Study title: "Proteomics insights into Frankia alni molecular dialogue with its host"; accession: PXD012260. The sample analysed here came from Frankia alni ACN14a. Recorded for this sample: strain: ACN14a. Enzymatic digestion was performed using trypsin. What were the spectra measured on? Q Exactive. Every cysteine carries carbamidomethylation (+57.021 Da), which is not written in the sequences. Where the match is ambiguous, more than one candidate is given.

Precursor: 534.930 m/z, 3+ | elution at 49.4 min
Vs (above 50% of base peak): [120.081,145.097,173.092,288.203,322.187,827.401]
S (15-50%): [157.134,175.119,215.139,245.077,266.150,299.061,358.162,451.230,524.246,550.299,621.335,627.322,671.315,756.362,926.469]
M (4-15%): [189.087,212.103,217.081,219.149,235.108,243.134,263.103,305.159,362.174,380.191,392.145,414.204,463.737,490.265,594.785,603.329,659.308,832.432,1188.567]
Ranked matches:
#1 TAIEDFVAEHSDLR | firm
Explained intensity: 64% | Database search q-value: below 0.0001 | Protein: Uncharacterized protein (FRAAL1241, Q0RRB8) | Organism: Frankia alni | Neutral mass: 1601.768 Da | Order not fixed by the main ion series: T1-A2, D5-F6, S11-D12
Assigned peaks: 175.12 y1, 288.20 y2, 490.27 y4, 627.32 y5, 756.36 y6, 827.40 y7, 414.20 y7(2+), 926.47 y8, 463.74 y8(2+), 1188.57 y10, 594.79 y10(2+), 659.31 y11(2+), 173.09 b2, 305.16 y5-18(2+), 145.10 a2, 217.08 int. ED-28, 235.11 int. DF-28, 245.08 int. ED, 263.10 int. DF, 358.16 int. IED, 362.17 int. DFV, 392.15 int. EDF, 120.08 imm F
Another precursor seems to contribute: ELHAVAPNVFSDFR, charge 3, m/z 534.60; its peaks: 243.13 b2, 322.19 y2, 380.19 b3, 451.23 b4, 524.25 y4, 550.30 b5, 621.34 b6, 671.32 y5, 832.43 b8